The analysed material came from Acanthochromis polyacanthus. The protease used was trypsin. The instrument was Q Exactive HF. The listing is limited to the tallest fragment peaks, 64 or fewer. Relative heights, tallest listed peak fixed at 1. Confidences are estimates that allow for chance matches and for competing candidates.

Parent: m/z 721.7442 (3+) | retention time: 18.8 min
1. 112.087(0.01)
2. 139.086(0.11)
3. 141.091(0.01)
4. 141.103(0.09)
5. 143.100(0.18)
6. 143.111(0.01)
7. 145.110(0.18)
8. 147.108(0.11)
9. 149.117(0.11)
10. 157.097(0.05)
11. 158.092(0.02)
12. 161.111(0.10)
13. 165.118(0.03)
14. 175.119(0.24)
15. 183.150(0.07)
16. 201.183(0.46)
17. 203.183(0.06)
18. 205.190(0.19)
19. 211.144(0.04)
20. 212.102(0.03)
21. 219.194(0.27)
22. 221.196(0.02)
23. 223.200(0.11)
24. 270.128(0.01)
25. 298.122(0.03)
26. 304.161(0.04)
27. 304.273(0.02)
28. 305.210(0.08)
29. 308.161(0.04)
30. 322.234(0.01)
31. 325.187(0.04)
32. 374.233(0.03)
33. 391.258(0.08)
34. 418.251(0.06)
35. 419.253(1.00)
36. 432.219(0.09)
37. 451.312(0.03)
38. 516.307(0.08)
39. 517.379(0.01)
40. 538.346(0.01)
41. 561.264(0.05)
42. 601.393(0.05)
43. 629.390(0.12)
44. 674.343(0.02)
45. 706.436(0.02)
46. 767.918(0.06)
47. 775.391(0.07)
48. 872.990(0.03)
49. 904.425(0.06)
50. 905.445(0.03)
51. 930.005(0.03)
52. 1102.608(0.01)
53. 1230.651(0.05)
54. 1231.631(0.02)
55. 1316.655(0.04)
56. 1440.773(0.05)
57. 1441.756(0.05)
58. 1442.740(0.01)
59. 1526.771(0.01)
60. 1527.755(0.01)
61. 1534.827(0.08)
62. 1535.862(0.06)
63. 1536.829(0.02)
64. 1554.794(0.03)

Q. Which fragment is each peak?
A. y1+ +R 175.119 | y2+ +E 304.161 | y3+ +Q 432.219 | y4+ +E 561.264 | y5+ +I 674.343 | y6+ +T 775.391 | y7+ +E 904.425 | y10+ +PTK[iTRAQ8plex] 1534.827 | y10++ 767.918 | y12++ +PL 872.990 | b1+ +[iTRAQ8plex]-N 419.253 | b2+ +P 516.307 | b3+ +L 629.390 | y1-NH3+ 158.092 | a1+ 391.258 | a3+ 601.393 | int(PL-CO) 183.150 | int(PL) 211.144 | imm R-NH3 112.087 | cleaved tag 305.210

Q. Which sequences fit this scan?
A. [iTRAQ8plex]-NPLPTK[iTRAQ8plex]ETIEQER, very high

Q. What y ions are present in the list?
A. y1, y2, y3, y4, y5, y6, y7, y10 and y12.

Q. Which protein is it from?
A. Thymosin beta 2 (A0A3Q1H329), residues 41 to 53.

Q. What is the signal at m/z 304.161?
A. Peak m/z 304.161 -> y2+: the last 2 residues (ER), charge 1+.